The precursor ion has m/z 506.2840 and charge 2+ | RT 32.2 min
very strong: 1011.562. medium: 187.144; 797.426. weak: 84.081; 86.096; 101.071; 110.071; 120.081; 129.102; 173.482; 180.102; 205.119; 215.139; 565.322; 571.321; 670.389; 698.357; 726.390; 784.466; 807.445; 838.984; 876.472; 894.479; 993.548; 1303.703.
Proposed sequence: TLAERVHSV, 0.99
PTMs: none
Theoretical neutral mass: 1010.5509 Da
Protein match: Ankyrin repeat and BTB/POZ domain-containing protein 2 (ABTB2, Q8N961)
Residues: 1011-1019
Observed mass: 1010.553 Da
Stretches of unproven order: T1-L2, E4-R5
Annotated peaks:
1011.562 prec
797.426 y7
187.144 a2
807.445 b7
86.096 Imm-L/I
110.071 Imm-H
894.479 b8
571.321 b5
215.139 b2
670.389 b6
726.390 y6
205.119 y2
876.472 b8-H2O

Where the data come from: The origin of the sample is Homo sapiens. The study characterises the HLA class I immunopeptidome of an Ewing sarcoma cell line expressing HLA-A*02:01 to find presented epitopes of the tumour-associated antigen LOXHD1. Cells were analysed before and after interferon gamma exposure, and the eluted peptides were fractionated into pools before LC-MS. Experimental condition: run type: fraction series; strain: SK-N-MC expressing HLA-A*02:01; material: cells; health: Ewing sarcoma; treatment: untreated; extract: HLA class I peptides (bb7.2 immunoprecipitation); fraction: 4. Enzyme: none (no digestion step). Acquisition was done on Orbitrap Fusion.